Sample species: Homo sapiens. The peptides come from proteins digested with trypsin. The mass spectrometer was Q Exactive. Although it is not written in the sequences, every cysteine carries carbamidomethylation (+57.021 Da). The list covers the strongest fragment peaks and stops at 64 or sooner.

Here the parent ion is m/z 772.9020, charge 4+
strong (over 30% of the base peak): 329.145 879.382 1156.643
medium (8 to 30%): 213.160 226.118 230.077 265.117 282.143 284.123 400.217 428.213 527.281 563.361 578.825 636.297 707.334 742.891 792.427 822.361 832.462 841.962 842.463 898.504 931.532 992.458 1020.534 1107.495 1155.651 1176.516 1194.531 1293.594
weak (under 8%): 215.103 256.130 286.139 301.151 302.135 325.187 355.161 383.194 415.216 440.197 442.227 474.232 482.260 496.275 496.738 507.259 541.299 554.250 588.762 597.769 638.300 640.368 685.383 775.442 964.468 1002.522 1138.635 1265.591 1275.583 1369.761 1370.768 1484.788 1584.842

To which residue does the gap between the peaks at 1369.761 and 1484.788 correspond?
The residue matching the gap of 115.027 is aspartate (D), residue mass 115.027.

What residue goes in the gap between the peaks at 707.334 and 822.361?
Between the peaks lies a gap of 115.027, matching aspartate (D), for which the residue mass is 115.027.

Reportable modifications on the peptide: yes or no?
Yes, as follows: a heavy SILAC label on R2, a heavy SILAC label on R25 and a heavy SILAC label on K28.

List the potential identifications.
DR[Label:13C(6)15N(4)]PQEADGIDSVIVVDNVPQVGPDR[Label:13C(6)15N(4)]LEK[Label:13C(6)15N(2)]
Est. probability: 0.99

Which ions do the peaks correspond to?
y4 563.361
y6 +PD 775.442
y7 +G 832.462
y8 +V 931.532
y10 +PQ 1156.643
y10 2+ 578.825
y12 +NV 1369.761
y12 2+ 685.383
y13 +D 1484.788
y13 2+ 742.891
y14 2+ +V 792.427
y15 2+ +V 841.962
y16 2+ +I 898.504
b2 +DR[Label:13C(6)15N(4)] 282.143
b4 +PQ 507.259
b5 +E 636.297
b6 +A 707.334
b7 +D 822.361
b8 +G 879.382
b8 2+ 440.197
b9 +I 992.458
b9 2+ 496.738
b10 +D 1107.495
b10 2+ 554.250
b11 +S 1194.531
b11 2+ 597.769
b12 +V 1293.594
y10-H2O 1138.635
b2-NH3 265.117
b11-H2O 1176.516
b11-H2O 2+ 588.762
b12-H2O 1275.583
b12-H2O 2+ 638.300
a9 964.468
a12 1265.591
internal-VI 213.160
internal-VD 215.103
internal-PQ 226.118
internal-DN 230.077
internal-DSV-H2O 284.123
internal-DGI 286.139
internal-DSV 302.135
internal-VPQ 325.187
internal-QEA 329.145
internal-PQE 355.161
internal-IDSV 415.216
internal-VVDN 428.213
y15 2+ 13C 842.463
y12 13C 1370.768

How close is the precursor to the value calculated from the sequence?
The calculated m/z equals 772.9030; accordingly, the error equals -1.4 ppm.